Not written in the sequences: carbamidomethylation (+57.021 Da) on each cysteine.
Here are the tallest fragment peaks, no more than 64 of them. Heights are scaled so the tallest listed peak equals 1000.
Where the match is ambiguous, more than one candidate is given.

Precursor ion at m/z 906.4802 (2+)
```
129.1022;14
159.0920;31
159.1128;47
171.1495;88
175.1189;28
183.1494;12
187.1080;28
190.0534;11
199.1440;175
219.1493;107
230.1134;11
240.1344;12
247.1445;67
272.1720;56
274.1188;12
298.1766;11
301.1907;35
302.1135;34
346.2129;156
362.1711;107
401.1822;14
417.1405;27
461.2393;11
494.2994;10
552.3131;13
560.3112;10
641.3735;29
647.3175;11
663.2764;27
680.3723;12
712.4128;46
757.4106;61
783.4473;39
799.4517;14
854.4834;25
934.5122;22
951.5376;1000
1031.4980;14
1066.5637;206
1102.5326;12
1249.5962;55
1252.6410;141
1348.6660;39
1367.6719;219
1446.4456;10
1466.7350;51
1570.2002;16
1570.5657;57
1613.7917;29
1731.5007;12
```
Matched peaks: {"175.1189": "y1 +R", "272.1720": "y2 +P", "641.3735": "y5 +QLQ", "712.4128": "y6 +A", "783.4473": "y7 +A", "854.4834": "y8 +A", "951.5376": "y9 +P", "1066.5637": "y10 +D", "1252.6410": "y11 +W", "1367.6719": "y12 +D", "1466.7350": "y13 +V", "199.1440": "b2 +VV", "346.2129": "b3 +F", "560.3112": "b5 +VD", "934.5122": "y9-NH3", "171.1495": "a2", "219.1493": "int. VF-CO", "240.1344": "int. PAA", "247.1445": "int. VF", "274.1188": "int. DW-CO", "302.1135": "int. DW", "362.1711": "int. FVD", "401.1822": "int. VDW", "417.1405": "int. DWD", "461.2393": "int. VFVD", "552.3131": "int. PAAAQL", "159.0920": "imm W"}
Best match: VVFVDWDPAAAQLQPR
Probability: 99%
Close rivals: nothing close
Modified residues: none
Monoisotopic mass: 1810.9366 Da
Mass error: +5.1 ppm
Matched intensity: 83%
Bond coverage: 12 of 15
Residues whose order the peaks leave open: Q12-Q14

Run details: Source organism: Schistosoma mansoni. Conditions of this sample: material: esophageal fragment; time: adult, 45 days after mouse infection. For digestion, trypsin was used.